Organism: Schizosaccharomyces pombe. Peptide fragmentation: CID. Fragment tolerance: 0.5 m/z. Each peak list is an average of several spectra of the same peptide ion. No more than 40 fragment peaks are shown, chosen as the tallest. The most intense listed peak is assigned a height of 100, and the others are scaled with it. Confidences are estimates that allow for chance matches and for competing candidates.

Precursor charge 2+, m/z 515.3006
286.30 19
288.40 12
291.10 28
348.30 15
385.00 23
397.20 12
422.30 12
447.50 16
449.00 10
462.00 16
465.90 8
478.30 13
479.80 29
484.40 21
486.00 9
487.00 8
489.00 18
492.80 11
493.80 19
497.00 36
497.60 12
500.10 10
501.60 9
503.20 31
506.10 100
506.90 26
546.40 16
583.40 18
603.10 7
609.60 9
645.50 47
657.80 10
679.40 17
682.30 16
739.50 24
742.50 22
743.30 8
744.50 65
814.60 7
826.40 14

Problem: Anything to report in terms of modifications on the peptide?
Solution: The answer is no.

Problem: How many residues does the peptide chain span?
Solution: Its length is 11 residues.

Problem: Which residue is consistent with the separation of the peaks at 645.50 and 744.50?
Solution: The distance between the peaks is 99.00, which fits the residue mass of valine (V), 99.07.

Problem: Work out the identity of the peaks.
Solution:
291.10	y3 +SGK
348.30	y4 +G
447.50	y5 +V
546.40	y6 +V
645.50	y7 +V
744.50	y8 +V
422.30	y9 2+ +V
286.30	b3 +DAV
484.40	b5 +VV
583.40	b6 +V
682.30	b7 +V
739.50	b8 +G
826.40	b9 +S
506.10	parent-H2O 2+

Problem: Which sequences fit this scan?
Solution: DAVVVVVGSGK, 99%